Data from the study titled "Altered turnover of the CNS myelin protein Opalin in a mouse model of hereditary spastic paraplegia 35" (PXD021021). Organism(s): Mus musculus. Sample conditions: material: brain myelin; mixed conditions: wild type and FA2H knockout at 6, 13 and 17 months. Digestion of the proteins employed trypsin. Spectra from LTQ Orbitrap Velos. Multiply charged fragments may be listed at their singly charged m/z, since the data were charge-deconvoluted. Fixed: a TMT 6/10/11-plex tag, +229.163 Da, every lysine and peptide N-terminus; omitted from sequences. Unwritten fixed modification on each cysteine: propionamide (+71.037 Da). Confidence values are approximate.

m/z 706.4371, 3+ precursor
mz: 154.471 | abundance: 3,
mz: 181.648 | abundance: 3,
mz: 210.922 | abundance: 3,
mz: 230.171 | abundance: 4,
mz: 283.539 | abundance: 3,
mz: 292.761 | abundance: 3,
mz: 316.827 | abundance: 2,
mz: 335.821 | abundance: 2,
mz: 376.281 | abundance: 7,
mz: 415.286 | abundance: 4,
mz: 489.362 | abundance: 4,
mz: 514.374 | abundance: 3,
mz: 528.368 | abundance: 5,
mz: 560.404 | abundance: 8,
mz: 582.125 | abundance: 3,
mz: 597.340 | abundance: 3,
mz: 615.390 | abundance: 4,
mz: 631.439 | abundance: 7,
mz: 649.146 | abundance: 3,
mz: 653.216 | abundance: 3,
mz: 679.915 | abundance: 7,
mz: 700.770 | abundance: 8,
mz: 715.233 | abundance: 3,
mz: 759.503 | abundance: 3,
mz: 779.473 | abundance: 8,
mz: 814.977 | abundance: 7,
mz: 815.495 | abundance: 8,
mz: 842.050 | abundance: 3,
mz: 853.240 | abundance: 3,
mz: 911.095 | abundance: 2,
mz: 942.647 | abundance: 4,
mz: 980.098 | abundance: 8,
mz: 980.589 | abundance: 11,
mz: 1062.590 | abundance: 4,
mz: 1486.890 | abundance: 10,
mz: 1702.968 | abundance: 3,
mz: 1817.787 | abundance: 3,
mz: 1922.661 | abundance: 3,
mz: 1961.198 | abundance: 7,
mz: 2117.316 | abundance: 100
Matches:
1. LKEIICEQAAIK: 99%
Modifications: only the fixed ones; Formula: C87[13C]12H172N19[15N]3O25S; Error: -0.2 ppm; Share of listed intensity explained: 69%; Bonds covered: 9 of 11; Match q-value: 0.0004; Protein: Exocyst complex component 4 (Exoc4, O35382); Protein's organism: Mus musculus; Residues the ladder does not order: L1-E3
What each peak is:
230.17	whole tag
376.28	y1
415.29	b3^2
489.36	y2
528.37	b5^2
560.40	y3
615.39	b6^2
631.44	y4
679.92	b7^2
700.77	parent-NH3^3
759.50	y5
779.47	b9^2
814.98	b10^2
942.65	b4
1062.59	y7
1486.89	b8
2117.32	parent